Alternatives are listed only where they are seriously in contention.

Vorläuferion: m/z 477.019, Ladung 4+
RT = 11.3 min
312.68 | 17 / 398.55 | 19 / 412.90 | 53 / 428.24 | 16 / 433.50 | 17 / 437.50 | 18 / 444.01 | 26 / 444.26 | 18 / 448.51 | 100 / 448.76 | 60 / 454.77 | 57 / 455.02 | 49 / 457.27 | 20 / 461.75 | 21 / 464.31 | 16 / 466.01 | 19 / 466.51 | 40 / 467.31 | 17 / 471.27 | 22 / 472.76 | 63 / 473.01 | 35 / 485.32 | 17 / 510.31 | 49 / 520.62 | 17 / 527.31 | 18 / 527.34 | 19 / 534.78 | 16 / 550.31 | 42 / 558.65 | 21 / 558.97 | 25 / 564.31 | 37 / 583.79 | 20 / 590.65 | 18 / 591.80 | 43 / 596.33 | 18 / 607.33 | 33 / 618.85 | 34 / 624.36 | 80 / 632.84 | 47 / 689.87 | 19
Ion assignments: 312.68 y5-NH3++; 428.24 y3-NH3; 471.27 b8++; 472.76 p-NH3++++; 473.01 p-NH3++++ M+1; 510.31 b4-NH3; 527.31 y4-NH3; 527.34 b4; 564.31 b9++; 591.80 y9++; 624.36 y5-NH3; 632.84 b10++; 689.87 y11++
Call: TLRRPVSMWHPVRRN, 0.90
PTMs: none
Molecular formula: C83H137N31O19S
Monoisotopic mass: 1904.0428 Da
Bonds covered: 5 of 14
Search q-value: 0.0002
Protein: Synaptotagmin-12 (Syt12, Q920N7)
Protein positions: 407-421
Taxon: Mus musculus
Precursor neutral mass: 1904.047 Da
Order not shown by the fragments: T1-R4, P5-V6, S7-M8, P11-N15

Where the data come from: Sample organism: Mus musculus. Experimental condition: material: cerebellum; extract: endogenous peptide extract. Enzyme field: none; sample not digested. Instrument for these spectra: timsTOF HT.